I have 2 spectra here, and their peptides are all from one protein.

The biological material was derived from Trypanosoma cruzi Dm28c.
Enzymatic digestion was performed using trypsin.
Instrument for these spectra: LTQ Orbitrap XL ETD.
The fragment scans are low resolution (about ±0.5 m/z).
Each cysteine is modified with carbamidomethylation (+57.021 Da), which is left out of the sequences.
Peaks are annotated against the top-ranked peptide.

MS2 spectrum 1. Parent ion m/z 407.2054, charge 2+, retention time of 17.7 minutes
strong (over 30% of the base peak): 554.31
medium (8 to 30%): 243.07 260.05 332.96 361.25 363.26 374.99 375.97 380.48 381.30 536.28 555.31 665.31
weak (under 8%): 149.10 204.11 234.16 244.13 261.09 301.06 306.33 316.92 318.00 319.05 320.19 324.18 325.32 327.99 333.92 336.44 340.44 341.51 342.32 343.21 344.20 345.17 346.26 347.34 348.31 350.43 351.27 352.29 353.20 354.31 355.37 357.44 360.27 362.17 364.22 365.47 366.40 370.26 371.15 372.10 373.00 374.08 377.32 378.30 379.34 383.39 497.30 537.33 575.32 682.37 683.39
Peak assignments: 204.11 is y2 +GK; 497.30 is y5 +VGH; 554.31 is y6 +G; 682.37 is y7 +Q; 260.05 is b2 +MQ; 324.18 is y3-NH3; 536.28 is y6-H2O; 665.31 is y7-NH3; 243.07 is b2-NH3; 555.31 is y6 isotope; 683.39 is y7 isotope
Peptide call: MQGVGHGK (confidence 99%)

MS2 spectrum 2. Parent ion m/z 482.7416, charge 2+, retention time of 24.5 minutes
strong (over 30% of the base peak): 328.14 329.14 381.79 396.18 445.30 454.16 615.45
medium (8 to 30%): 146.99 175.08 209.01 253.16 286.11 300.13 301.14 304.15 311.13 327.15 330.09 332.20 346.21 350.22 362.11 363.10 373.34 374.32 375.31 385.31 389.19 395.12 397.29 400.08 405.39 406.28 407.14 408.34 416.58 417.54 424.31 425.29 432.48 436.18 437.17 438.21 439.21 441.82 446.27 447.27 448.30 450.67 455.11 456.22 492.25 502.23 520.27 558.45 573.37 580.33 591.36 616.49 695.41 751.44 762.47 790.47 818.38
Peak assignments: 374.32 is y3 +QVK; 445.30 is y4 +A; 558.45 is y5 +I; 615.45 is y6 +G; 762.47 is y7 +M(ox); 381.79 is y7++; 425.29 is y8++ +S; 350.22 is b3 +DSM(ox); 407.14 is b4 +G; 520.27 is b5 +I; 591.36 is b6 +A; 818.38 is b8 +QV; 332.20 is b3-H2O; 389.19 is b4-H2O; 502.23 is b5-H2O; 175.08 is a2; 446.27 is y4 isotope; 616.49 is y6 isotope
Peptide call: DSM(ox)GIAQVK (confidence 99%)

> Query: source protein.
40S ribosomal protein S13 (TCDM_13834, V5BSE4).

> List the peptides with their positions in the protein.
MQGVGHGK (4-11), DSMGIAQVK (56-64).

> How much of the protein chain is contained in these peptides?
17 of 151 residues; coverage 11%.